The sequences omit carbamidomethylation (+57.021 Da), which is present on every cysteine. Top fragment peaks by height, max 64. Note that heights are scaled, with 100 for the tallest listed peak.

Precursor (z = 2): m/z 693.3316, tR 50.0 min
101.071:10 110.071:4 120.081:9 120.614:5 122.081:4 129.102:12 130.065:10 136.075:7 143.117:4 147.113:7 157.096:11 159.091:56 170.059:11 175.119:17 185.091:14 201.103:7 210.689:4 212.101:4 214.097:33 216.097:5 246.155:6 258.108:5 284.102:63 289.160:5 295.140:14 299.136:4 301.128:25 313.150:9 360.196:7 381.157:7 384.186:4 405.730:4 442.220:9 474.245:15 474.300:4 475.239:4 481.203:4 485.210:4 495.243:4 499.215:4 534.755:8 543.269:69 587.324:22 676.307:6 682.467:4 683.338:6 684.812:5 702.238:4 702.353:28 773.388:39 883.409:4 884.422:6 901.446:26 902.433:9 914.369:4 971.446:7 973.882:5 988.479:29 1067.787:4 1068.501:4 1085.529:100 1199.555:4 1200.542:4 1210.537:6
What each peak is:
* 1085.53 = y10
* 543.27 = y10++
* 284.10 = b2-NH3
* 159.09 = Imm-W
* 773.39 = y7
* 988.48 = y9
* 702.35 = y6
* 901.45 = y8
* 301.13 = b2
* 587.32 = y5
* 175.12 = y1
* 474.25 = y4
* 295.14 = int(PSQ-H2O)
* 185.09 = int(PS)
* 157.10 = int(PS-CO)
* 101.07 = Imm-Q
* 442.22 = y8-H2O++
* 313.15 = int(PSQ)
* 534.76 = y10-NH3++
* 381.16 = b3-NH3
* 971.45 = y9-NH3
* 360.20 = y3
* 884.42 = y8-NH3
* 684.81 = precursor-NH3++
* 216.10 = int(SQ)
* 289.16 = y2
* 499.22 = int(PSQAD)
* 384.19 = int(PSQA)
* 1068.50 = y10-NH3
* 299.14 = int(NPS)
* 485.21 = b4
* 212.10 = int(NP)
Call: WNPSQADINANR (prob. 0.99)
PTMs: none
Chemical formula: C58H88N20O20
Calculated monoisotopic mass: 1384.6484 Da
Precursor mass error: +0.2 ppm
Matched intensity: 75%
Bond coverage: 10 of 11
From protein: Chitin-binding type-1 domain-containing protein (AXG93_402s1110, A0A176WBW6)
Measured neutral mass: 1384.649 Da

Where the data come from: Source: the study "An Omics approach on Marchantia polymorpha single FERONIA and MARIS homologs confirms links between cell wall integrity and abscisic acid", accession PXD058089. Sample organism: Marchantia polymorpha. The sample: run type: fraction series; material: thallus with rhizoids; pooled conditions: Tak-1, Tak-2, Mpfer-1, Mpmri-1; extract: strong cation exchange fractionation; fraction: SCX fraction 7. Digest: trypsin. Fragmentation by HCD; spectra measured on Q Exactive Plus.